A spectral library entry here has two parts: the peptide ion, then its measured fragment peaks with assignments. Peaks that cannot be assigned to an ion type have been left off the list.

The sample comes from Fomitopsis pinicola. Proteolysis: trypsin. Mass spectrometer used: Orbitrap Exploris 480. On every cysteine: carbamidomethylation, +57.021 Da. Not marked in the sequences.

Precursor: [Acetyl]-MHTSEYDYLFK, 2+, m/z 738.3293
120.081 100 immonium F
129.102 75 y1-H2O
130.086 35 y1-NH3
136.075 74 immonium Y
147.113 78 y1
294.180 68 y2
311.116 48 b2
407.265 22 y3
412.163 27 b3
570.328 22 y4
628.242 18 b5
642.797 18 y10-H2O 2+
888.314 25 b7-H2O
906.321 71 b7
1064.499 28 y8
1069.389 24 b8
Certainty: near certain

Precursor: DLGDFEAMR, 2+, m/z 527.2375
120.081 100 immonium F
175.119 7 y1
201.123 64 a2
229.119 8 b2
377.198 6 y3
506.242 6 y4
653.307 13 y5
825.357 33 y7
Certainty: near certain